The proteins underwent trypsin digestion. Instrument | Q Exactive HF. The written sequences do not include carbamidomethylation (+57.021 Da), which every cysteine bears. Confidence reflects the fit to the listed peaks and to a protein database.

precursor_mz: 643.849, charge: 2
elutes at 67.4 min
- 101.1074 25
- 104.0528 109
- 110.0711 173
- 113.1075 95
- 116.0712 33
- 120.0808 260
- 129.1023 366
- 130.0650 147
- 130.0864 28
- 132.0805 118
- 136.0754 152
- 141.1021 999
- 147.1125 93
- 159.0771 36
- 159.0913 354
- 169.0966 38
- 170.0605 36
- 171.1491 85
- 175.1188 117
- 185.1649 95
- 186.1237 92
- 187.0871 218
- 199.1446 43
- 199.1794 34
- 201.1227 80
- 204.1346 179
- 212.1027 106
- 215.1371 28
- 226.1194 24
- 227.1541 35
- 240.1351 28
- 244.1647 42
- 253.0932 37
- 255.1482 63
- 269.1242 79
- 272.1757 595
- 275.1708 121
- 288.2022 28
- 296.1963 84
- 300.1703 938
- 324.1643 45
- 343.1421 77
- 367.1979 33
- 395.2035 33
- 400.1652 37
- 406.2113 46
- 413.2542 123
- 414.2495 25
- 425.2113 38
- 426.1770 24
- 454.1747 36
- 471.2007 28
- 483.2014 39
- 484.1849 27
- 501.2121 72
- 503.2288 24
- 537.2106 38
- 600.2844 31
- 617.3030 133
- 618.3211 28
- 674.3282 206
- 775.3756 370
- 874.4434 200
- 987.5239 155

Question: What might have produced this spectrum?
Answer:
1. IWLVTGPNMAGK (99%)

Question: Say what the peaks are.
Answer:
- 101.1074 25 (imm. K)
- 104.0528 109 (imm. M)
- 110.0711 173 (none)
- 113.1075 95 (none)
- 116.0712 33 (none)
- 120.0808 260 (none)
- 129.1023 366 (y1-H2O)
- 130.0650 147 (none)
- 130.0864 28 (y1-NH3)
- 132.0805 118 (none)
- 136.0754 152 (none)
- 141.1021 999 (none)
- 147.1125 93 (y1)
- 159.0771 36 (internal TG)
- 159.0913 354 (imm. W)
- 169.0966 38 (none)
- 170.0605 36 (none)
- 171.1491 85 (none)
- 175.1188 117 (none)
- 185.1649 95 (none)
- 186.1237 92 (y2-H2O)
- 187.0871 218 (none)
- 199.1446 43 (none)
- 199.1794 34 (none)
- 201.1227 80 (internal VT)
- 204.1346 179 (y2)
- 212.1027 106 (internal PN)
- 215.1371 28 (none)
- 226.1194 24 (none)
- 227.1541 35 (none)
- 240.1351 28 (none)
- 244.1647 42 (none)
- 253.0932 37 (none)
- 255.1482 63 (none)
- 269.1242 79 (internal GPN)
- 272.1757 595 (a2)
- 275.1708 121 (y3)
- 288.2022 28 (none)
- 296.1963 84 (none)
- 300.1703 938 (b2)
- 324.1643 45 (none)
- 343.1421 77 (internal PNM)
- 367.1979 33 (none)
- 395.2035 33 (none)
- 400.1652 37 (internal GPNM)
- 406.2113 46 (y4)
- 413.2542 123 (b3)
- 414.2495 25 (none)
- 425.2113 38 (none)
- 426.1770 24 (none)
- 454.1747 36 (none)
- 471.2007 28 (internal PNMAG)
- 483.2014 39 (none)
- 484.1849 27 (none)
- 501.2121 72 (none)
- 503.2288 24 (y5-NH3)
- 537.2106 38 (none)
- 600.2844 31 (y6-NH3)
- 617.3030 133 (y6)
- 618.3211 28 (none)
- 674.3282 206 (y7)
- 775.3756 370 (y8)
- 874.4434 200 (y9)
- 987.5239 155 (y10)

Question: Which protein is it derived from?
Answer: DNA mismatch repair protein MutS (mutS, A0A1I7NTT4, Hyphomicrobium facile), residues 683 to 694; the same sequence is also encoded elsewhere (other genes: 1).

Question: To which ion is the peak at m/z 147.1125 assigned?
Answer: m/z 147.1125 corresponds to y1, i.e. the last residue (K), charge 1+.